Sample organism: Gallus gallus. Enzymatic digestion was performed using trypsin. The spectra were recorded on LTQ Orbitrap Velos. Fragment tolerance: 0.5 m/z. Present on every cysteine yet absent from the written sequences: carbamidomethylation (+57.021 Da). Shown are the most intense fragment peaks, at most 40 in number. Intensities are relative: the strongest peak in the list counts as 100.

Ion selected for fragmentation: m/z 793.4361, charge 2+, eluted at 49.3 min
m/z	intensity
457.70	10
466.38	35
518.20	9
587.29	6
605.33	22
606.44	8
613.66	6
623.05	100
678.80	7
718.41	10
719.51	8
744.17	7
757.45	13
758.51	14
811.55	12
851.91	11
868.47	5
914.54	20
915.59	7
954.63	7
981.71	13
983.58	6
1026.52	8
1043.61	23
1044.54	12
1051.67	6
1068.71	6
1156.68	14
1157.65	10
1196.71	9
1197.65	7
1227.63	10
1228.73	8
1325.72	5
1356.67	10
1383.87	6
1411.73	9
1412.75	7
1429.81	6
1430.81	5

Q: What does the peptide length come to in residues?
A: The peptide is 14 residues long.

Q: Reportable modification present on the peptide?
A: Negative.

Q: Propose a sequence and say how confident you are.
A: VLEALERGLSQQSR
Match confidence: near certain, 99%
Runners-up: none in contention

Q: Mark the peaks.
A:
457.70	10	unassigned
466.38	35	y8++
518.20	9	y4+
587.29	6	unassigned
605.33	22	y5+
606.44	8	y5+ 13C
613.66	6	unassigned
623.05	100	y11++
678.80	7	unassigned
718.41	10	y6+
719.51	8	unassigned
744.17	7	y13++
757.45	13	y7-H2O+
758.51	14	y7-NH3+
811.55	12	b7+
851.91	11	unassigned
868.47	5	b8+
914.54	20	y8-NH3+
915.59	7	y8-NH3+ 13C
954.63	7	unassigned
981.71	13	b9+
983.58	6	unassigned
1026.52	8	unassigned
1043.61	23	y9-NH3+
1044.54	12	y9-NH3+ 13C
1051.67	6	b10-NH3+
1068.71	6	b10+
1156.68	14	y10-NH3+
1157.65	10	y10-NH3+ 13C
1196.71	9	b11+
1197.65	7	b11+ 13C
1227.63	10	y11-NH3+
1228.73	8	y11-NH3+ 13C
1325.72	5	unassigned
1356.67	10	y12-NH3+
1383.87	6	a13+
1411.73	9	b13+
1412.75	7	b13+ 13C
1429.81	6	unassigned
1430.81	5	unassigned

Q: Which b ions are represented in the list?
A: b7, b8, b9, b10, b11 and b13.